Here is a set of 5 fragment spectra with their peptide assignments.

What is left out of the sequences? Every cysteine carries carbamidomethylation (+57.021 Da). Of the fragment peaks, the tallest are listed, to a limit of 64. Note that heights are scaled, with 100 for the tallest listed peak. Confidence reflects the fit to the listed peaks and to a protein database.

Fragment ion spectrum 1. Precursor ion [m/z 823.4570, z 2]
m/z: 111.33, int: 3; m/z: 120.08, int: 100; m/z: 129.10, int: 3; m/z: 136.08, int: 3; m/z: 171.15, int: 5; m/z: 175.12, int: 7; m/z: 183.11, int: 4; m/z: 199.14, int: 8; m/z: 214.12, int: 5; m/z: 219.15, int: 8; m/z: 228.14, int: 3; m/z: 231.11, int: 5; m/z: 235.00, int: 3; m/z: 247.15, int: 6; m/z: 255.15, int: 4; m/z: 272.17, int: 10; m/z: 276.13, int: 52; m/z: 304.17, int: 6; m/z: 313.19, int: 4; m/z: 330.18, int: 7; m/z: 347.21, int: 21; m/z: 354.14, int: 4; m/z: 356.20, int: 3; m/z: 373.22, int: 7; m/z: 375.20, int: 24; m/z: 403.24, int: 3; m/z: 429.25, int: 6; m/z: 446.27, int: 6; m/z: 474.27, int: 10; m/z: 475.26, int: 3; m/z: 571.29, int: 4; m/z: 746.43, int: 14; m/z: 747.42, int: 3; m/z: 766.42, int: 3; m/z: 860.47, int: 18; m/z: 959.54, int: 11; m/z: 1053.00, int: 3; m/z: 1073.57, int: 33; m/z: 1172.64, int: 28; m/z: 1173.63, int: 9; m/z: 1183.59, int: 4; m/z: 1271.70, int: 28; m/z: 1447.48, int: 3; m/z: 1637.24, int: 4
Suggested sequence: AGFVVVNVNPLYTPR
Chance of being right: 0.99
Calculated mass: 1644.8988 Da; Error: +0.4 ppm; Taxon: Cupriavidus necator; Stretches of unproven order: A1-F3, P10-Y12
Fragment ions:
m/z: 111.33, int: 3, id: unassigned; m/z: 120.08, int: 100, id: immonium F; m/z: 129.10, int: 3, id: unassigned; m/z: 136.08, int: 3, id: immonium Y; m/z: 171.15, int: 5, id: int. VV-CO; m/z: 175.12, int: 7, id: y1; m/z: 183.11, int: 4, id: unassigned; m/z: 199.14, int: 8, id: int. VV; m/z: 214.12, int: 5, id: int. VN; m/z: 219.15, int: 8, id: int. FV-CO; m/z: 228.14, int: 3, id: unassigned; m/z: 231.11, int: 5, id: unassigned; m/z: 235.00, int: 3, id: unassigned; m/z: 247.15, int: 6, id: int. FV; m/z: 255.15, int: 4, id: y2-NH3; m/z: 272.17, int: 10, id: y2; m/z: 276.13, int: 52, id: b3; m/z: 304.17, int: 6, id: int. GFV; m/z: 313.19, int: 4, id: int. VVN; m/z: 330.18, int: 7, id: unassigned; m/z: 347.21, int: 21, id: a4; m/z: 354.14, int: 4, id: unassigned; m/z: 356.20, int: 3, id: unassigned; m/z: 373.22, int: 7, id: y3; m/z: 375.20, int: 24, id: b4; m/z: 403.24, int: 3, id: unassigned; m/z: 429.25, int: 6, id: unassigned; m/z: 446.27, int: 6, id: a5; m/z: 474.27, int: 10, id: b5; m/z: 475.26, int: 3, id: unassigned; m/z: 571.29, int: 4, id: unassigned; m/z: 746.43, int: 14, id: y6; m/z: 747.42, int: 3, id: unassigned; m/z: 766.42, int: 3, id: unassigned; m/z: 860.47, int: 18, id: y7; m/z: 959.54, int: 11, id: y8; m/z: 1053.00, int: 3, id: unassigned; m/z: 1073.57, int: 33, id: y9; m/z: 1172.64, int: 28, id: y10; m/z: 1173.63, int: 9, id: unassigned; m/z: 1183.59, int: 4, id: unassigned; m/z: 1271.70, int: 28, id: unassigned; m/z: 1447.48, int: 3, id: unassigned; m/z: 1637.24, int: 4, id: unassigned

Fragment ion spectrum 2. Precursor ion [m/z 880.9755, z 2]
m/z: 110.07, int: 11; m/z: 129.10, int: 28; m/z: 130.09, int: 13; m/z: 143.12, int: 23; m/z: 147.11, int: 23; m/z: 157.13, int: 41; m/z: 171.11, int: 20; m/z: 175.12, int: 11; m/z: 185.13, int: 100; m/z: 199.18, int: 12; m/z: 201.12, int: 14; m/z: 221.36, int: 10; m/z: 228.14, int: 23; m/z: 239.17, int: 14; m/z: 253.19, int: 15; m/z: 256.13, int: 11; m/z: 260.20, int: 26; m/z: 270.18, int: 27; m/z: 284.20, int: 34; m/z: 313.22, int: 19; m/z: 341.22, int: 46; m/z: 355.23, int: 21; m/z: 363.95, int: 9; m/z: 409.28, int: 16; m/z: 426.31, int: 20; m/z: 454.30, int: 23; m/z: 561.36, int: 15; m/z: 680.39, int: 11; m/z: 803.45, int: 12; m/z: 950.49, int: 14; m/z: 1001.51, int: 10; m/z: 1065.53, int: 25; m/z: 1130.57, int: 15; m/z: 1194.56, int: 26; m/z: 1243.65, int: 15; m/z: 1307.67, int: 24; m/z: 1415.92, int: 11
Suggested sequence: IAVGLLEDM(+15.99)GNASTILK
Chance of being right: 0.99
Calculated mass: 1759.9390 Da; Error: -1.4 ppm; Taxon: Cupriavidus necator; Stretches of unproven order: I1-A2, G10-A12, S13-I15
Fragment ions:
m/z: 110.07, int: 11, id: unassigned; m/z: 129.10, int: 28, id: y1-H2O; m/z: 130.09, int: 13, id: y1-NH3; m/z: 143.12, int: 23, id: int. AV-CO; m/z: 147.11, int: 23, id: y1; m/z: 157.13, int: 41, id: a2; m/z: 171.11, int: 20, id: int. AV; m/z: 175.12, int: 11, id: unassigned; m/z: 185.13, int: 100, id: b2; m/z: 199.18, int: 12, id: unassigned; m/z: 201.12, int: 14, id: unassigned; m/z: 221.36, int: 10, id: unassigned; m/z: 228.14, int: 23, id: int. AVG; m/z: 239.17, int: 14, id: unassigned; m/z: 253.19, int: 15, id: unassigned; m/z: 256.13, int: 11, id: unassigned; m/z: 260.20, int: 26, id: y2; m/z: 270.18, int: 27, id: int. VGL; m/z: 284.20, int: 34, id: b3; m/z: 313.22, int: 19, id: a4; m/z: 341.22, int: 46, id: b4; m/z: 355.23, int: 21, id: unassigned; m/z: 363.95, int: 9, id: unassigned; m/z: 409.28, int: 16, id: unassigned; m/z: 426.31, int: 20, id: unassigned; m/z: 454.30, int: 23, id: b5; m/z: 561.36, int: 15, id: y5; m/z: 680.39, int: 11, id: unassigned; m/z: 803.45, int: 12, id: y8; m/z: 950.49, int: 14, id: y9; m/z: 1001.51, int: 10, id: unassigned; m/z: 1065.53, int: 25, id: y10; m/z: 1130.57, int: 15, id: y11-CH4SO; m/z: 1194.56, int: 26, id: y11; m/z: 1243.65, int: 15, id: y12-CH4SO; m/z: 1307.67, int: 24, id: y12; m/z: 1415.92, int: 11, id: unassigned

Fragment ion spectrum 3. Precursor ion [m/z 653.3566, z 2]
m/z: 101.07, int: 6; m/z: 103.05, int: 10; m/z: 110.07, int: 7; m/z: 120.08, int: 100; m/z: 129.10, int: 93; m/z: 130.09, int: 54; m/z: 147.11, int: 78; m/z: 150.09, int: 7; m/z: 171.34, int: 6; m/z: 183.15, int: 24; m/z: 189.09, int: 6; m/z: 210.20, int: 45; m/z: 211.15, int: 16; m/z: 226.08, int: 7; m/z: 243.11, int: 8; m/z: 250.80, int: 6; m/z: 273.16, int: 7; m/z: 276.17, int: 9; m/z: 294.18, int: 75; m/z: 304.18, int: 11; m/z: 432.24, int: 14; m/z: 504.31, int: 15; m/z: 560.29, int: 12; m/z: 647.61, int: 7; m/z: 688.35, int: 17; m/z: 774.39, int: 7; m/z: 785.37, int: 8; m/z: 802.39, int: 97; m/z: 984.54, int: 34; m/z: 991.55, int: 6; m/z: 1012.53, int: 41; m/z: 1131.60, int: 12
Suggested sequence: RFQQQNPLFK
Chance of being right: 0.99
Calculated mass: 1304.6990 Da; Error: -0.2 ppm; Taxon: Cupriavidus necator; Stretches of unproven order: R1-F2, P7-L8
Fragment ions:
m/z: 101.07, int: 6, id: immonium Q; m/z: 103.05, int: 10, id: unassigned; m/z: 110.07, int: 7, id: unassigned; m/z: 120.08, int: 100, id: immonium F; m/z: 129.10, int: 93, id: y1-H2O; m/z: 130.09, int: 54, id: y1-NH3; m/z: 147.11, int: 78, id: y1; m/z: 150.09, int: 7, id: unassigned; m/z: 171.34, int: 6, id: unassigned; m/z: 183.15, int: 24, id: int. PL-CO; m/z: 189.09, int: 6, id: unassigned; m/z: 210.20, int: 45, id: unassigned; m/z: 211.15, int: 16, id: int. PL; m/z: 226.08, int: 7, id: unassigned; m/z: 243.11, int: 8, id: int. QN; m/z: 250.80, int: 6, id: unassigned; m/z: 273.16, int: 7, id: unassigned; m/z: 276.17, int: 9, id: y2-H2O; m/z: 294.18, int: 75, id: y2; m/z: 304.18, int: 11, id: b2; m/z: 432.24, int: 14, id: b3; m/z: 504.31, int: 15, id: y4; m/z: 560.29, int: 12, id: b4; m/z: 647.61, int: 7, id: unassigned; m/z: 688.35, int: 17, id: b5; m/z: 774.39, int: 7, id: unassigned; m/z: 785.37, int: 8, id: b6-NH3; m/z: 802.39, int: 97, id: b6; m/z: 984.54, int: 34, id: a8; m/z: 991.55, int: 6, id: unassigned; m/z: 1012.53, int: 41, id: b8; m/z: 1131.60, int: 12, id: unassigned

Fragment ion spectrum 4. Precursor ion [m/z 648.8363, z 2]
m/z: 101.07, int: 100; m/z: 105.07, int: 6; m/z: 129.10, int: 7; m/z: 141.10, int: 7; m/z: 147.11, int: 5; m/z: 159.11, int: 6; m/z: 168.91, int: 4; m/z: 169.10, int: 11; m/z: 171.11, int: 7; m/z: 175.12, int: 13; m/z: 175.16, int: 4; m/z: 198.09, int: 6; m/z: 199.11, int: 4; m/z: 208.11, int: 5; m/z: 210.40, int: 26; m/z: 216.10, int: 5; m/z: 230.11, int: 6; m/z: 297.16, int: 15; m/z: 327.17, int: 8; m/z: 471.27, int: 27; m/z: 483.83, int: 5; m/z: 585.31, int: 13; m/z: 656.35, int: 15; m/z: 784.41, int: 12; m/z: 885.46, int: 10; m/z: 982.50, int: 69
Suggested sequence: VSQPTQANPAQR
Chance of being right: 0.99
Calculated mass: 1295.6582 Da; Error: -0.1 ppm; Taxon: Cupriavidus necator; Stretches of unproven order: V1-Q3, P9-Q11
Fragment ions:
m/z: 101.07, int: 100, id: immonium Q; m/z: 105.07, int: 6, id: unassigned; m/z: 129.10, int: 7, id: unassigned; m/z: 141.10, int: 7, id: unassigned; m/z: 147.11, int: 5, id: unassigned; m/z: 159.11, int: 6, id: a2; m/z: 168.91, int: 4, id: unassigned; m/z: 169.10, int: 11, id: b2-H2O; m/z: 171.11, int: 7, id: int. PT-CO; m/z: 175.12, int: 13, id: y1; m/z: 175.16, int: 4, id: unassigned; m/z: 198.09, int: 6, id: int. SQ-H2O; m/z: 199.11, int: 4, id: int. PT; m/z: 208.11, int: 5, id: unassigned; m/z: 210.40, int: 26, id: unassigned; m/z: 216.10, int: 5, id: int. SQ; m/z: 230.11, int: 6, id: int. TQ; m/z: 297.16, int: 15, id: b3-H2O; m/z: 327.17, int: 8, id: int. QPT; m/z: 471.27, int: 27, id: y4; m/z: 483.83, int: 5, id: unassigned; m/z: 585.31, int: 13, id: y5; m/z: 656.35, int: 15, id: y6; m/z: 784.41, int: 12, id: y7; m/z: 885.46, int: 10, id: y8; m/z: 982.50, int: 69, id: y9

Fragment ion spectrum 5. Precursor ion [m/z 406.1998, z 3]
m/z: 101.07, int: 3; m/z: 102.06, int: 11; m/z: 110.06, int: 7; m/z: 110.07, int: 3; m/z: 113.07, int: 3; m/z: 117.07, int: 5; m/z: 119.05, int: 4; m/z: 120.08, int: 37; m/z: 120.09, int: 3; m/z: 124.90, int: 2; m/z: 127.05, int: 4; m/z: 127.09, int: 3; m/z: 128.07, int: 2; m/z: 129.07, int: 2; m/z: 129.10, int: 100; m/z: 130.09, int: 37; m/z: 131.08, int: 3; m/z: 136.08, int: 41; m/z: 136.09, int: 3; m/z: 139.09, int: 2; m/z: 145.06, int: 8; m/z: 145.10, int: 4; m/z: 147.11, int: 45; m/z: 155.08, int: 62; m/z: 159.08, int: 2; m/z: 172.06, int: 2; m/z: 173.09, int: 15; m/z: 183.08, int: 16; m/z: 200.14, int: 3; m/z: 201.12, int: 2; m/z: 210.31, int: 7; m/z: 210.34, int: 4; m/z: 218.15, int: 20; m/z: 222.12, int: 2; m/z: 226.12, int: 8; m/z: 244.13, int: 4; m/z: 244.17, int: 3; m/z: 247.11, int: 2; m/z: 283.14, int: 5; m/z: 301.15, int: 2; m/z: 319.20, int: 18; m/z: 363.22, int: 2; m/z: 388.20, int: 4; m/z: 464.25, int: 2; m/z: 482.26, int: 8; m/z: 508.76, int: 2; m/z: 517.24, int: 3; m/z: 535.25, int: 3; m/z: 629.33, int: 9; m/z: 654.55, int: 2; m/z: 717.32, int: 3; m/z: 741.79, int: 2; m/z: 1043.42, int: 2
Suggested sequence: EASGDKFYTAK
Chance of being right: 0.99
Calculated mass: 1215.5772 Da; Error: +0.3 ppm; Taxon: Cupriavidus necator; Stretches of unproven order: E1-A2, S3-K6
Fragment ions:
m/z: 101.07, int: 3, id: unassigned; m/z: 102.06, int: 11, id: a1; m/z: 110.06, int: 7, id: unassigned; m/z: 110.07, int: 3, id: unassigned; m/z: 113.07, int: 3, id: unassigned; m/z: 117.07, int: 5, id: int. SG-CO; m/z: 119.05, int: 4, id: unassigned; m/z: 120.08, int: 37, id: immonium F; m/z: 120.09, int: 3, id: unassigned; m/z: 124.90, int: 2, id: unassigned; m/z: 127.05, int: 4, id: int. SG-H2O; m/z: 127.09, int: 3, id: unassigned; m/z: 128.07, int: 2, id: unassigned; m/z: 129.07, int: 2, id: unassigned; m/z: 129.10, int: 100, id: y1-H2O; m/z: 130.09, int: 37, id: y1-NH3; m/z: 131.08, int: 3, id: int. AS-CO; m/z: 136.08, int: 41, id: immonium Y; m/z: 136.09, int: 3, id: unassigned; m/z: 139.09, int: 2, id: unassigned; m/z: 145.06, int: 8, id: int. SG; m/z: 145.10, int: 4, id: unassigned; m/z: 147.11, int: 45, id: y1; m/z: 155.08, int: 62, id: unassigned; m/z: 159.08, int: 2, id: int. AS; m/z: 172.06, int: 2, id: unassigned; m/z: 173.09, int: 15, id: a2; m/z: 183.08, int: 16, id: b2-H2O; m/z: 200.14, int: 3, id: y2-H2O; m/z: 201.12, int: 2, id: y2-NH3; m/z: 210.31, int: 7, id: unassigned; m/z: 210.34, int: 4, id: unassigned; m/z: 218.15, int: 20, id: y2; m/z: 222.12, int: 2, id: unassigned; m/z: 226.12, int: 8, id: unassigned; m/z: 244.13, int: 4, id: int. DK; m/z: 244.17, int: 3, id: unassigned; m/z: 247.11, int: 2, id: unassigned; m/z: 283.14, int: 5, id: unassigned; m/z: 301.15, int: 2, id: int. GDK; m/z: 319.20, int: 18, id: y3; m/z: 363.22, int: 2, id: unassigned; m/z: 388.20, int: 4, id: unassigned; m/z: 464.25, int: 2, id: y4-H2O; m/z: 482.26, int: 8, id: y4; m/z: 508.76, int: 2, id: y9²⁺; m/z: 517.24, int: 3, id: unassigned; m/z: 535.25, int: 3, id: unassigned; m/z: 629.33, int: 9, id: y5; m/z: 654.55, int: 2, id: unassigned; m/z: 717.32, int: 3, id: b7-H2O; m/z: 741.79, int: 2, id: unassigned; m/z: 1043.42, int: 2, id: unassigned

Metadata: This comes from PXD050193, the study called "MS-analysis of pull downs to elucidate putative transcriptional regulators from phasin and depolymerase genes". Species: Cupriavidus necator H16. Digestion was done with trypsin. Instrument: Q Exactive HF. These are deconvoluted peaks, so an ion of higher charge, the precursor included, can appear at its 1+ m/z.